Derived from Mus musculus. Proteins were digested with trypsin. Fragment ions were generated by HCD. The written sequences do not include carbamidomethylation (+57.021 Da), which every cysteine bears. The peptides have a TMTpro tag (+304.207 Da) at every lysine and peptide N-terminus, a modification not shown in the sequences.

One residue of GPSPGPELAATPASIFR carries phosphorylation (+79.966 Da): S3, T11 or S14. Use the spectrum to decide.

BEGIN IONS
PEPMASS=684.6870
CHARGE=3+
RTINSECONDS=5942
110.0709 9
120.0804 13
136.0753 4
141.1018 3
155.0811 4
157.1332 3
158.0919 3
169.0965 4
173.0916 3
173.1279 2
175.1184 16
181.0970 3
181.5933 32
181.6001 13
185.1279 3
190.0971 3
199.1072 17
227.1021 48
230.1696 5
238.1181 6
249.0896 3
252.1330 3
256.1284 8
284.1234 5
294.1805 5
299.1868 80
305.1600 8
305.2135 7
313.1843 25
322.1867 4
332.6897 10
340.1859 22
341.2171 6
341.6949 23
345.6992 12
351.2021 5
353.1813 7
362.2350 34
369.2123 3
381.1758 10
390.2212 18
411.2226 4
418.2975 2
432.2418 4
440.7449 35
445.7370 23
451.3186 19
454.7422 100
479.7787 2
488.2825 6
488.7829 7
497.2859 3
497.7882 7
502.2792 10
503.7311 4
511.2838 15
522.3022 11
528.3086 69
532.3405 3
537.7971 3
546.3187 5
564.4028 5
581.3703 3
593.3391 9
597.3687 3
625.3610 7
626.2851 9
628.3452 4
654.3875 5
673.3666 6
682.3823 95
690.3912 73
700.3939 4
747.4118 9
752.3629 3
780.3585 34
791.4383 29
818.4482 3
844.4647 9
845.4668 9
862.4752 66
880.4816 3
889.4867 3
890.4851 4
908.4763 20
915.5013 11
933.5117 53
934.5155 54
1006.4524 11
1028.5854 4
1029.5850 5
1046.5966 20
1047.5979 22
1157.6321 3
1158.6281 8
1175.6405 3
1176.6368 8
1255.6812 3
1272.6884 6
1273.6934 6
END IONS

When tested against b5 at 780.3585, y8 at 862.4752 and y9 at 933.5117, the placement at S3 holds and the placement at T11 does not. y6 at 690.3912, y8 at 862.4752 and y9 at 933.5117: consistent with S3, not with S14. The modified residue is S3: GPS(+79.97)PGPELAATPASIFR.

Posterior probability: 0.99
Identified fragments:
120.0804	immonium F
141.1018	int PA-CO
155.0811	int PG
157.1332	int LA-CO
158.0919	y1-NH3
169.0965	int PA
173.0916	int AT
175.1184	y1
181.0970	int TP-H2O
185.1279	int LA
199.1072	int TP
227.1021	int PE
238.1181	int PAS-H2O
252.1330	int PGP
256.1284	int PAS
284.1234	int GPE
305.1600	y2-NH3
305.2135	cleaved tag
322.1867	y2
340.1859	int PEL
345.6992	y6²⁺
362.2350	b1
369.2123	int PASI
381.1758	int PGPE
411.2226	int PELA
522.3022	y4
528.3086	b3-H3PO4
593.3391	y5
625.3610	b4-H3PO4
626.2851	b3
673.3666	y6-NH3
682.3823	b5-H3PO4
690.3912	y6
752.3629	a5
780.3585	b5
791.4383	y7
844.4647	y8-H2O
845.4668	y8-H2O+i
862.4752	y8
908.4763	b7-H3PO4
915.5013	y9-H2O
933.5117	y9
934.5155	y9+i
1006.4524	b7
1028.5854	y10-H2O
1029.5850	y10-H2O+i
1046.5966	y10
1047.5979	y10+i
1157.6321	y11-H2O
1175.6405	y11
1272.6884	y12
1273.6934	y12+i